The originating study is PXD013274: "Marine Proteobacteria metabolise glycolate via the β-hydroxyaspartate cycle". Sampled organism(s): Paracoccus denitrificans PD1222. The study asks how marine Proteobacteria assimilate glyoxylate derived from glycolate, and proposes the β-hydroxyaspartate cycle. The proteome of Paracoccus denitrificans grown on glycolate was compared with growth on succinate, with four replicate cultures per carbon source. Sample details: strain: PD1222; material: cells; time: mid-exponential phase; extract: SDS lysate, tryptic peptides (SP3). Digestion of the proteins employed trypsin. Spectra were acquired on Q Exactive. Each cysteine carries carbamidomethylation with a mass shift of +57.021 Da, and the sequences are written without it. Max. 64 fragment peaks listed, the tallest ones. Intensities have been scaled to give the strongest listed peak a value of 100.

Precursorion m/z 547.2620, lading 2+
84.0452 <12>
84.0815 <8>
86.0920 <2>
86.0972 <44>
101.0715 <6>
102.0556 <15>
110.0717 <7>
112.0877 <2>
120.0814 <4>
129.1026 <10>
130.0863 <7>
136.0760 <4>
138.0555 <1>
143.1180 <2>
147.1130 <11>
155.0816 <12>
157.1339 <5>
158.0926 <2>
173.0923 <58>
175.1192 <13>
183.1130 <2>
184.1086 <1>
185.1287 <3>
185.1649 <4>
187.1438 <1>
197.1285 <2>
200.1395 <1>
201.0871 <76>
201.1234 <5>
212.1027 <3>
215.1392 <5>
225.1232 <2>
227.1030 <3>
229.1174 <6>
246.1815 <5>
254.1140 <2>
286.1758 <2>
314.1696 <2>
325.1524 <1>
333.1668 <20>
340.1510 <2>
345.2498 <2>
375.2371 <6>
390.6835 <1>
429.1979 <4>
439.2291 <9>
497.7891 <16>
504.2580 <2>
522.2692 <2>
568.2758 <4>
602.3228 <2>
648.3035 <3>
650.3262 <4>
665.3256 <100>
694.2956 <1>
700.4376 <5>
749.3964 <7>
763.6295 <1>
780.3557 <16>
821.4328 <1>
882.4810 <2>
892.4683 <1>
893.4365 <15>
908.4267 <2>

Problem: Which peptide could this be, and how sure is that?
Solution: AELDPETYR, probability 99%

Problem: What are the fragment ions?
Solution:
mz,ion
84.05,imm E-H2O
86.10,imm L/I
102.06,imm E
112.09,imm R-NH3
136.08,imm Y
158.09,y1-NH3+
173.09,a2+
175.12,y1+
201.09,b2+
201.12,int LD-CO
227.10,int PE
229.12,int LD
286.18,a3+
314.17,b3+
333.17,y5++
390.68,y6++
429.20,b4+
439.23,y3+
568.28,y4+
648.30,y5-NH3+
665.33,y5+
780.36,y6+
893.44,y7+

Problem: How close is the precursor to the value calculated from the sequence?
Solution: The error is +0.6 ppm relative to the theoretical m/z of 547.2617.

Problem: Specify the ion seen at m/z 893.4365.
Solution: m/z 893.4365 is assigned as y7+, that is, the last 7 residues (LDPETYR), charge 1+.

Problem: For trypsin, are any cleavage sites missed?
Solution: There are none.

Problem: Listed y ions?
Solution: y1, y3, y4, y5, y6 and y7.